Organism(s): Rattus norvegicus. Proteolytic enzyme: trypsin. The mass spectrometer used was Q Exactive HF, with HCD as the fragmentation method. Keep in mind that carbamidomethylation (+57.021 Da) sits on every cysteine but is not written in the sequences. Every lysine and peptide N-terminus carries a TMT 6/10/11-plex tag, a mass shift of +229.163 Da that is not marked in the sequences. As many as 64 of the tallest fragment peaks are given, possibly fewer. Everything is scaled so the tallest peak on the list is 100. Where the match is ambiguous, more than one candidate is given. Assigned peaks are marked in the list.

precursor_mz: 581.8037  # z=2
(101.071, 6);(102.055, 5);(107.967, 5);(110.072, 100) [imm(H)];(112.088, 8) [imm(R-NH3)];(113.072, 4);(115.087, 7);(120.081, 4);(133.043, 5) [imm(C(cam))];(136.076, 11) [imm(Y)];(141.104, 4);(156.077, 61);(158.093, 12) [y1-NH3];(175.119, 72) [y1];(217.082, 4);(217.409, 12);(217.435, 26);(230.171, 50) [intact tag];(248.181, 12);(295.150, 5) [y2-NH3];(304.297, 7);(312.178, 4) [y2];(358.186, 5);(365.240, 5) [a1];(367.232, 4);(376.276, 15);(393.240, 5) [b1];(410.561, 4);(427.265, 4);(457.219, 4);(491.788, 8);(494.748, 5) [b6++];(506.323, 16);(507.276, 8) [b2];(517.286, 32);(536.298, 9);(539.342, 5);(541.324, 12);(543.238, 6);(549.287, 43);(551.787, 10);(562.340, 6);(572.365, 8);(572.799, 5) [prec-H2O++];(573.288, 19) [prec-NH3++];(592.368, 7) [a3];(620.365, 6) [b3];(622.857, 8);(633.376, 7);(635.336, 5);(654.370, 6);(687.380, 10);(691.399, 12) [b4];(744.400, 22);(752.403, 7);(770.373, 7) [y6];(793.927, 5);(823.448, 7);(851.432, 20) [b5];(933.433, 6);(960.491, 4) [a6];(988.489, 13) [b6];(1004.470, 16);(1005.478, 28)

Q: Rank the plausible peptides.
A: YNLACHR
Confidence: very strong, 99%

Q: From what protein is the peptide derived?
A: Dual E2 ubiquitin-conjugating enzyme/E3 ubiquitin-protein ligase BIRC6 (Birc6, A0A0G2JZ53), residues 2009 to 2015.

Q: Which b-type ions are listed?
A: b1, b2, b3, b4, b5 and b6.